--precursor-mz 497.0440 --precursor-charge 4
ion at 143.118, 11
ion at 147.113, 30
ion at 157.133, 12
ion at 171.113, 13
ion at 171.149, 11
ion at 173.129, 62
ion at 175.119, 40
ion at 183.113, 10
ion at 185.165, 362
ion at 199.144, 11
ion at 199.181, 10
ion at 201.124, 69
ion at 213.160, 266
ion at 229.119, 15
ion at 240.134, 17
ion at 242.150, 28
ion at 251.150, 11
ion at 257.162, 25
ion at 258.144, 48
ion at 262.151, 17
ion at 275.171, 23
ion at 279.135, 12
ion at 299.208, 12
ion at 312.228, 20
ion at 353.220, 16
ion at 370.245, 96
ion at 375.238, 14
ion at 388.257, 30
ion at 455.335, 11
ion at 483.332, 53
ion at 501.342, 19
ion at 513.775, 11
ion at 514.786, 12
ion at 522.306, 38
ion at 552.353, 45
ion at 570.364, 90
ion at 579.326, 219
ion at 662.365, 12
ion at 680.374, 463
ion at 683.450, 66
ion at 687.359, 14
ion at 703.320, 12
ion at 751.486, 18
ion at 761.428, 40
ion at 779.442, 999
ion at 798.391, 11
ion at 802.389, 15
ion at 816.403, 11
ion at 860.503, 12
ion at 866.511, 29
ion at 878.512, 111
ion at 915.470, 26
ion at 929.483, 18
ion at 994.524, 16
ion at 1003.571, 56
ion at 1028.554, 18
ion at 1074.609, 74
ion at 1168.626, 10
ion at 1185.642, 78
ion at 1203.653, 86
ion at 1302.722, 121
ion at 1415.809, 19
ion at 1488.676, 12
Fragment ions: y1+ 147.113, y2+ 275.171, y3+ 388.257, y4+ 501.342, y6+ 751.486, y7+ 866.511, y8+ 1003.571, y9+ 1074.609, y10+ 1203.653, y11+ 1302.722, y12+ 1415.809, b3+ 299.208, b4+ 370.245, b5+ 483.332, b6+ 570.364, b7+ 683.450, y2-H2O+ 257.162, y2-NH3+ 258.144, y10-H2O+ 1185.642, b4-NH3+ 353.220, b6-H2O+ 552.353, a5+ 455.335, int. GIA 242.150
Sequences that fit: {"KGIAISLVEAHDHLLLQK": 0.99}
PTMs: none | Molecular formula: C90H153N25O25 | Intensity explained: 26% | Cleavages seen: 14 of 17 | Taxon: Enterobacter cloacae | Precursor neutral mass: 1984.147 Da | Order not shown by the fragments: K1-I3, H13-L14

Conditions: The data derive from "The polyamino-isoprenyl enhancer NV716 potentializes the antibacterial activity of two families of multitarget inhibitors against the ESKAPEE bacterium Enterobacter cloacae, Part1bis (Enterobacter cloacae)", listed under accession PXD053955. Organism(s): Enterobacter cloacae. The sample: strain: ATCC 23355; material: cell lysate; extract: streptavidin enrichment of click-labelled proteins. Digest: trypsin. MS instrument: Q Exactive Plus. These are deconvoluted peaks, so an ion of higher charge, the precursor included, can appear at its 1+ m/z.